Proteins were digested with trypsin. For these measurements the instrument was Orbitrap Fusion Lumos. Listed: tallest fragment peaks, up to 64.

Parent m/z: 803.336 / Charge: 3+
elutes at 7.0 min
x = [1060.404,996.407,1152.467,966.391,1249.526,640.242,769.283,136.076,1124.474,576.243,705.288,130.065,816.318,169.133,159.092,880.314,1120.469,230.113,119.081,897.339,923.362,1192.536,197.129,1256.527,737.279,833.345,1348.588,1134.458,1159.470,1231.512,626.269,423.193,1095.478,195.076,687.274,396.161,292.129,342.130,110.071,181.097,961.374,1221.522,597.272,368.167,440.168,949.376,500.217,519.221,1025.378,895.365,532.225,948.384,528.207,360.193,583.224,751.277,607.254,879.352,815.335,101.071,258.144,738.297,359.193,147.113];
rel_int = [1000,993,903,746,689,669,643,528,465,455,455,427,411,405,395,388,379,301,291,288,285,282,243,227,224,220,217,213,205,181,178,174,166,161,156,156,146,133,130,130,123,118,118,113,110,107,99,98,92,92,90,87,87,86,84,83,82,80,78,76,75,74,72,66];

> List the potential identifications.
- TQSGNHPEDWPVYQEGC[Carbamidomethyl]M[Oxidation]EK | 98%

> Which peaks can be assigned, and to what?
101.071 -> imm(Q) | 110.071 -> imm(H) | 136.076 -> imm(Y) | 147.113 -> y1+ | 159.092 -> imm(W) | 169.133 -> internal PV-CO | 197.129 -> internal PV | 230.113 -> b2+ | 258.144 -> y2-H2O+ | 292.129 -> internal YQ | 342.130 -> internal PED | 359.193 -> y3-CH4SO+ | 360.193 -> internal PVY | 396.161 -> internal SGNH | 423.193 -> y3+ | 440.168 -> y7-H2O++ | 519.221 -> y4-CH4SO+ | 528.207 -> internal PEDW | 576.243 -> y5-CH4SO+ | 583.224 -> y4+ | 607.254 -> b6-H2O+ | 640.242 -> y5+ | 705.288 -> b7-NH3+ | 751.277 -> y6-H2O+ | 769.283 -> y6+ | 833.345 -> b8-H2O+ | 880.314 -> y7-NH3+ | 897.339 -> y7+ | 948.384 -> b9-H2O+ | 949.376 -> b9-NH3+ | 966.391 -> b9+ | 996.407 -> y8-CH4SO+ | 1060.404 -> y8+ | 1095.478 -> y9-CH4SO+ | 1124.474 -> a10+ | 1134.458 -> b10-H2O+ | 1152.467 -> b10+ | 1159.470 -> y9+ | 1192.536 -> y10-CH4SO+ | 1221.522 -> a11+ | 1231.512 -> b11-H2O+ | 1249.526 -> b11+ | 1256.527 -> y10+ | 1348.588 -> b12+

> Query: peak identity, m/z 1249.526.
m/z 1249.526, ion b11+, the first 11 residues (TQSGNHPEDWP), charge 1+.

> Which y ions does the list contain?
y1, y3, y4, y5, y6, y7, y8, y9 and y10.